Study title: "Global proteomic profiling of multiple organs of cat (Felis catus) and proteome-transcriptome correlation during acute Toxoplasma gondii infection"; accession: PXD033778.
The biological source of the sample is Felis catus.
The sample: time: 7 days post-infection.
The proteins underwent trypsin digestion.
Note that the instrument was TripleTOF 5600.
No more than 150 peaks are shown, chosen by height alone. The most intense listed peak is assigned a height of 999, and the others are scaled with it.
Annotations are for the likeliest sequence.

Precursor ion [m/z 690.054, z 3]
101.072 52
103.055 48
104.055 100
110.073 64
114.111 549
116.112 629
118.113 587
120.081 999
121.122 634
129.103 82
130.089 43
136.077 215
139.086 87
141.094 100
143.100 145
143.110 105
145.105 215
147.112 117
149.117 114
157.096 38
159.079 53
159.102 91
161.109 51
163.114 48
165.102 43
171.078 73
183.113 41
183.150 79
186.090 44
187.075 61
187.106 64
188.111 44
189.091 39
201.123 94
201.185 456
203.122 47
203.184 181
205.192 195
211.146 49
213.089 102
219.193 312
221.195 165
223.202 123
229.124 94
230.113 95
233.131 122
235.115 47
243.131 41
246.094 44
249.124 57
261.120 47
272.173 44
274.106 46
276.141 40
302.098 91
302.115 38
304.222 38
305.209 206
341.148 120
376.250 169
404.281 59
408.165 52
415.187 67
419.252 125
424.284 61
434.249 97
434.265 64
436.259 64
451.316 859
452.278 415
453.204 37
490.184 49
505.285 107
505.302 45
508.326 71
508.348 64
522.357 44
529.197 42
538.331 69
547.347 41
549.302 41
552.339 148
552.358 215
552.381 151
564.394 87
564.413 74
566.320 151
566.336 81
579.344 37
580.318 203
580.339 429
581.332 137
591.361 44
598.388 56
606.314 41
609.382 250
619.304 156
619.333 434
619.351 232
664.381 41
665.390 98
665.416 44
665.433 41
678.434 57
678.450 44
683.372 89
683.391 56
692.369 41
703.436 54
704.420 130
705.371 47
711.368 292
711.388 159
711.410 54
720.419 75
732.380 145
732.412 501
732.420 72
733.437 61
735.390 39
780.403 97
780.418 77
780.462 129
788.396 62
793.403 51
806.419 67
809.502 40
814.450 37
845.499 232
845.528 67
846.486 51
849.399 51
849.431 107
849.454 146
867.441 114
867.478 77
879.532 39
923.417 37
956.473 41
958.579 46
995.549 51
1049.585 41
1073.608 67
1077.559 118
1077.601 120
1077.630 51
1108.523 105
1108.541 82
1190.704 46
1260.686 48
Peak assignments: 451.316 y1, 564.394 y2, 678.434 y3, 995.549 y6, 376.250 b1, 505.285 b2, 619.333 b3, 732.420 b4, 845.499 b5, 958.579 b6, 1073.608 b7, 704.420 a4, 104.055 M immonium, 305.209 cleaved tag, 114.111 reporter ion, 116.112 reporter ion, 118.113 reporter ion, 121.122 reporter ion
Possible identities:
#1 [iTRAQ8plex]-AENLLLDADMNIK[iTRAQ8plex] | almost certain
Modifications: an iTRAQ 8-plex tag on the N-terminus and an iTRAQ 8-plex tag on K13 | Formula: C76[13C]14H154N22[15N]2O28S | Explained intensity: 27% | Backbone bonds with an ion: 10 of 12 | Measured neutral mass: 2067.140 Da | Order not shown by the fragments: A8-M10